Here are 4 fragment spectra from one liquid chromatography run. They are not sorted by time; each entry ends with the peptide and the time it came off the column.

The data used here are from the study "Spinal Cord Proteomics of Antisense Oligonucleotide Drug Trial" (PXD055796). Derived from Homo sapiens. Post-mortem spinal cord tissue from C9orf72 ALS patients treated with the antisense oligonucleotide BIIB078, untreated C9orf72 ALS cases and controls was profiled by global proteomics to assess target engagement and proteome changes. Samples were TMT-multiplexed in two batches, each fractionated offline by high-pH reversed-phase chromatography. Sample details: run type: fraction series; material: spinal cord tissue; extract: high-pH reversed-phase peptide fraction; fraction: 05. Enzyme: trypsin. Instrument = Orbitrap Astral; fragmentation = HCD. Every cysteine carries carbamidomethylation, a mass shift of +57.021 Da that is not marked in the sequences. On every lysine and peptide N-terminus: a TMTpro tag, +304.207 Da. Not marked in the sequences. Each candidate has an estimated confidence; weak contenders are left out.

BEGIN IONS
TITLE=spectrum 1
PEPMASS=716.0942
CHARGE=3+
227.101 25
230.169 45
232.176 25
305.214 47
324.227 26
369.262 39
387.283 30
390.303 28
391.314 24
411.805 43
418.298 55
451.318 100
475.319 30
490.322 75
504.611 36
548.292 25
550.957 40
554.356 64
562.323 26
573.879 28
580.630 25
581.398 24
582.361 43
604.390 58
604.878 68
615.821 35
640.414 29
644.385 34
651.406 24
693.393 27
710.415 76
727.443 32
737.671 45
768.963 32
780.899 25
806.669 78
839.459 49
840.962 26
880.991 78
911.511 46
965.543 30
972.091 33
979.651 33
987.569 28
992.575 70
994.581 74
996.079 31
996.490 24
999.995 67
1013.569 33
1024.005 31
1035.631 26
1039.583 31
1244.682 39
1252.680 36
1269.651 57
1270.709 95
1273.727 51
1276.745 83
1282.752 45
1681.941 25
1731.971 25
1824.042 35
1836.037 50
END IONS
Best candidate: KLEQTVEQMK (prob. 0.99)
Peak annotations: 451.318 = y1, 582.361 = y2, 710.415 = y3, 839.459 = y4, 1039.583 = y6, 369.262 = b1^2+, 979.651 = b3, 490.322 = b3^2+, 554.356 = b4^2+, 604.878 = b5^2+, 693.393 = y3-NH3, 305.214 = cleaved tag
Eluted at 6.5 min

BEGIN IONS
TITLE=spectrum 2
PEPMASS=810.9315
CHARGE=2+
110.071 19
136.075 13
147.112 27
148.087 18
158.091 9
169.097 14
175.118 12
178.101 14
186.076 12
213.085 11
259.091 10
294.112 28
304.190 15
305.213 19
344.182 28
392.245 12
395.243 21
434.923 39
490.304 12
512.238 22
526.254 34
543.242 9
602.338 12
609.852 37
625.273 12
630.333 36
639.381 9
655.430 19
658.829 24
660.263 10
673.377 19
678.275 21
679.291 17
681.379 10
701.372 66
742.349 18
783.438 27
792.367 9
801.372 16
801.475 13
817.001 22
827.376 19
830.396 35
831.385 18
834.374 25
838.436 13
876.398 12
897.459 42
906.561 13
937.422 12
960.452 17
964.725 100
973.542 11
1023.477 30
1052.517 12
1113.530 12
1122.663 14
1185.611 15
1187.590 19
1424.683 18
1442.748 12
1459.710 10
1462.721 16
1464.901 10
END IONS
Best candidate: MGHAHSGMGK (prob. 0.99)
Peak annotations: 639.381 = y3, 783.438 = y5, 1185.611 = y9, 630.333 = b3, 701.372 = b4, 838.436 = b5, 1113.530 = b8, 602.338 = a3, 673.377 = a4, 110.071 = imm. H, 305.213 = cleaved tag
Eluted at 1.5 min

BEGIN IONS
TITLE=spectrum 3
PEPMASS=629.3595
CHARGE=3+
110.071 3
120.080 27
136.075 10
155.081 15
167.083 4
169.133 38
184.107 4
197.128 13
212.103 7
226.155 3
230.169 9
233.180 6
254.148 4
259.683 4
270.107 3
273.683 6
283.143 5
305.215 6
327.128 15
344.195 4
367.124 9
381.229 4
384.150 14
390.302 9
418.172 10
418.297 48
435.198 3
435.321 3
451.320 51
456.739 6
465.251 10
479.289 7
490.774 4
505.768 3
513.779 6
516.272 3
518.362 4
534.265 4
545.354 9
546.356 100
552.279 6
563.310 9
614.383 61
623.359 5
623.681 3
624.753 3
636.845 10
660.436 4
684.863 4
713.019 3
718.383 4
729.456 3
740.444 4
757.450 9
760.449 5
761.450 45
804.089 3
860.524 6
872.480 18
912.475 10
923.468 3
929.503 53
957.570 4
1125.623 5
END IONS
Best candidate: IQPNDGPVFYK (prob. 0.99)
Peak annotations: 451.320 = y1, 614.383 = y2, 761.450 = y3, 381.229 = y3^2+, 860.524 = y4, 957.570 = y5, 479.289 = y5^2+, 418.297 = b1, 546.356 = b2, 757.450 = b4, 872.480 = b5, 929.503 = b6, 1125.623 = b8, 912.475 = b6-NH3, 390.302 = a1, 518.362 = a2, 729.456 = a4, 623.359 = precursor-H2O^3+, 623.681 = precursor-NH3^3+, 155.081 = internal-GP, 169.133 = internal-PV-CO, 184.107 = internal-PN-CO, 197.128 = internal-PV, 212.103 = internal-PN, 254.148 = internal-GPV, 270.107 = internal-DGP, 327.128 = internal-PND, 344.195 = internal-PVF, 384.150 = internal-PNDG, 120.080 = imm. F, 136.075 = imm. Y, 305.215 = cleaved tag
Eluted at 8.0 min

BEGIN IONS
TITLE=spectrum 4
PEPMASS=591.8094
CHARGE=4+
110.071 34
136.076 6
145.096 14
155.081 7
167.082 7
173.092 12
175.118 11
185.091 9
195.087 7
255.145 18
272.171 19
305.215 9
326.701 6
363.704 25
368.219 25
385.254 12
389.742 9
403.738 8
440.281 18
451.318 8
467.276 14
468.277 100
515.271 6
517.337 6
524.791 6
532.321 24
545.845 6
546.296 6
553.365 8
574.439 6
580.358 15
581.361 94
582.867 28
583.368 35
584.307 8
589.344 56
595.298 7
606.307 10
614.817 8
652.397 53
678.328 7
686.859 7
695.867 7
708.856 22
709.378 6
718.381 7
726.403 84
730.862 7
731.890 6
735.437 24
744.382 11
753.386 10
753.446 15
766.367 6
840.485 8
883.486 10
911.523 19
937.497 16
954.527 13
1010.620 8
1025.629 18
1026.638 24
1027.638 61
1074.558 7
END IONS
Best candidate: YLATASTM(ox)DHARHGFLPR (prob. 0.99)
Peak annotations: 175.118 = y1, 272.171 = y2, 385.254 = y3, 532.321 = y4, 589.344 = y5, 726.403 = y6, 363.704 = y6^2+, 595.298 = y16^3+, 468.277 = b1, 581.361 = b2, 652.397 = b3, 753.446 = b4, 255.145 = y2-NH3, 709.378 = y6-NH3, 735.437 = b4-H2O, 440.281 = a1, 553.365 = a2, 145.096 = internal-AT-CO, 155.081 = internal-AT-H2O, 173.092 = internal-AT, 195.087 = internal-HG, 110.071 = imm. H, 136.076 = imm. Y, 305.215 = cleaved tag
Eluted at 2.7 min